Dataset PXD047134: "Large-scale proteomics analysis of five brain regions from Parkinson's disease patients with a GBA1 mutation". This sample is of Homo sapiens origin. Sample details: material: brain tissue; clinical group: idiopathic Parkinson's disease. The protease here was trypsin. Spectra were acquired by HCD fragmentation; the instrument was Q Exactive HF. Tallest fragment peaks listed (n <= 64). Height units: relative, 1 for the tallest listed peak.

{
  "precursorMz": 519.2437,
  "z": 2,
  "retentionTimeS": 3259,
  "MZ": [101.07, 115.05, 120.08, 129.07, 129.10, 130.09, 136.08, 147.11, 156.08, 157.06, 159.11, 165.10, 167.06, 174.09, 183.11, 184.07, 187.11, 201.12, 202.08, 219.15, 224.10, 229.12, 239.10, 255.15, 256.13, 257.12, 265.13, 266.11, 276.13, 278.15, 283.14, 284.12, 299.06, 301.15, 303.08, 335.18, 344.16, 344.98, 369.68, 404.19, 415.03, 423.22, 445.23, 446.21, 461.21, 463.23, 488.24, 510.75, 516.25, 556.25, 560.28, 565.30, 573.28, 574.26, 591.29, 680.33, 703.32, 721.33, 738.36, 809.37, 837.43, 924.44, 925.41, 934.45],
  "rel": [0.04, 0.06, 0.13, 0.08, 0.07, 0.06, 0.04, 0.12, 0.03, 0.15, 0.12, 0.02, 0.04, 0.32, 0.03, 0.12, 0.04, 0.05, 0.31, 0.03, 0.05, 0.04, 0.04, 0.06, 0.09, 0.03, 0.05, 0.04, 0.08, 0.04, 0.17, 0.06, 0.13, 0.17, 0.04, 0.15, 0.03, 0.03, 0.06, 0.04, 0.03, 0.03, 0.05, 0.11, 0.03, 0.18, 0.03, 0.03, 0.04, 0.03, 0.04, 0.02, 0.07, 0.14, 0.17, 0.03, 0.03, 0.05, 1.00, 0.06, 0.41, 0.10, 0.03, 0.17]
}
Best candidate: LDEDAAFEK (confidence 90%)
Molecular formula: C45H68N10O18
Bonds covered: 5 of 8
Source protein: Ankyrin-2 (ANK2, Q01484)
Residues: 3862-3870
Measured neutral mass: 1036.473 Da
Assigned peaks: imm. F at 120.08; y1-18 at 129.10; y1-17 at 130.09; y1 at 147.11; a2 at 201.12; b2 at 229.12; y3 at 423.22; y5 at 565.30; y6 at 680.33; y7 at 809.37
Another precursor seems to contribute: NSVFQQGMK (2+, m/z 519.76): b2 at 202.08; y2 at 278.15; b3 at 301.15; y3 at 335.18; y4 at 463.23; y5 at 591.29; y6 at 738.36; y7 at 837.43